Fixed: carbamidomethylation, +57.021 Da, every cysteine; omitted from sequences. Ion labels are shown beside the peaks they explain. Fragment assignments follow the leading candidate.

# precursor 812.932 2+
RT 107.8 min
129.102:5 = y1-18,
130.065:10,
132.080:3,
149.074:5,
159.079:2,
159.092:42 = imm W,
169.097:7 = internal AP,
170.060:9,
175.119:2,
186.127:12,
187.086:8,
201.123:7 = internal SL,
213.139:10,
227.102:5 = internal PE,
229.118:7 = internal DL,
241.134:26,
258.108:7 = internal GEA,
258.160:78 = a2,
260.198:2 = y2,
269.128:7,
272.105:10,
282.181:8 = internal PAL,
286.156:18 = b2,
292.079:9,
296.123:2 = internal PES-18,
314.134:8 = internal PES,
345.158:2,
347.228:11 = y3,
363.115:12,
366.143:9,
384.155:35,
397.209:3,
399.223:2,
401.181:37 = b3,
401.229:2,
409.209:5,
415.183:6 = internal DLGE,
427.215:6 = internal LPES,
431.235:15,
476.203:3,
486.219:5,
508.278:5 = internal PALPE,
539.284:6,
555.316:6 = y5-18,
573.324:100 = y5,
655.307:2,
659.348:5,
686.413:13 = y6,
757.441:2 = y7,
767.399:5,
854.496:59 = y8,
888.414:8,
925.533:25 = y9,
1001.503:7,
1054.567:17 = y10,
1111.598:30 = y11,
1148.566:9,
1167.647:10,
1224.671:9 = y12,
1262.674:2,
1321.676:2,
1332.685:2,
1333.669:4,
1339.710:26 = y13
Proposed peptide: WVDLGEAPALPESLK (prob. 99%)
Mods: none | Theoretical neutral mass: 1623.8508 Da | Cleavages seen: 11 of 14 | Observed mass: 1623.849 Da
Another precursor seems to contribute: MCALFINDLDAGAGR (2+, m/z 812.38): y1 175.119, b2 292.079, b3 363.115, y5 431.235, y7 659.348, y9 888.414, y10 1001.503, y11 1148.566, y13 1332.685

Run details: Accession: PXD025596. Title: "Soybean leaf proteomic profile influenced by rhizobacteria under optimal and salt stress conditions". The biological source of the sample is Glycine max. Sample details: material: leaf; setting: growth chamber, vermiculite; time: 28 days after planting. For digestion, trypsin was used. Instrument | Q Exactive HF.